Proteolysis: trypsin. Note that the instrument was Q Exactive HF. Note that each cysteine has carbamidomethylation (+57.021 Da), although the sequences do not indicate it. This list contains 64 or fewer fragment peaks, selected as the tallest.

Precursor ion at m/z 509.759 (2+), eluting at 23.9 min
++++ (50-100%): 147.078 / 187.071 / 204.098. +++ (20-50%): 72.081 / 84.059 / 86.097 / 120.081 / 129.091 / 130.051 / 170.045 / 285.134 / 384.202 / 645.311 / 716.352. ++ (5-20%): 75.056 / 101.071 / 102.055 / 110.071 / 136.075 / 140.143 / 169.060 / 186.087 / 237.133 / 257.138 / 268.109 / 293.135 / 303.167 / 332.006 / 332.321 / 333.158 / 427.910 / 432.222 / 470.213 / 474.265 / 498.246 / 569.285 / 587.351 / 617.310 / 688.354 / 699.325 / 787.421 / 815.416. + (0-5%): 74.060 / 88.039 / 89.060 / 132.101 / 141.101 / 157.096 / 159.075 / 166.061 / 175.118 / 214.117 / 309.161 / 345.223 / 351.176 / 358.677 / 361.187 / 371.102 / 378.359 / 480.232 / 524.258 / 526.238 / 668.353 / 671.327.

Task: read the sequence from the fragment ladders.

Precursor neutral mass is 1017.503 Da (m/z 509.759, charge state 2+).

For the y series, read from the C-terminus and start from water plus a proton (19.018):
y1 147.078: +128.060 = Q
y2 204.098: +57.020 = G
y3 303.167: +99.069 = V
From the last y ion to the whole peptide (MH+): 715.34 = a gap that this step does not resolve

For the b series, read from the N-terminus and start from a proton (1.007):
b2 285.134: +284.127 = possibly F + H
b3 384.202: +99.068 = V
b4 498.246: +114.044 = N
b5 645.311: +147.065 = F
b6 716.352: +71.041 = A
b7 815.416: +99.064 = V
End of the b ladder to MH+ - H2O: 185.08 = possibly A + N, or G + Q

These singly charged ions give only part of the sequence: [284.127 Da]VNFAVGQ.

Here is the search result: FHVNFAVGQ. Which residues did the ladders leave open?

FH weighs 284.127, for the gap of 284.127.
The peptide's calculated mass is 1017.503 Da.

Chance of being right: 0.99
Explained peaks: 147.078 (y1) | 204.098 (y2) | 303.167 (y3) | 285.134 (b2) | 384.202 (b3) | 498.246 (b4) | 645.311 (b5) | 716.352 (b6) | 358.677 (b6^2) | 815.416 (b7) | 130.051 (y1-17) | 186.087 (y2-18) | 187.071 (y2-17) | 480.232 (b4-18) | 699.325 (b6-17) | 257.138 (a2) | 688.354 (a6) | 787.421 (a7) | 157.096 (internal VG) | 214.117 (internal VN) | 237.133 (internal HV) | 333.158 (internal NFA) | 351.176 (internal HVN) | 361.187 (internal VNF) | 432.222 (internal VNFA) | 72.081 (immonium V) | 101.071 (immonium Q) | 110.071 (immonium H) | 120.081 (immonium F)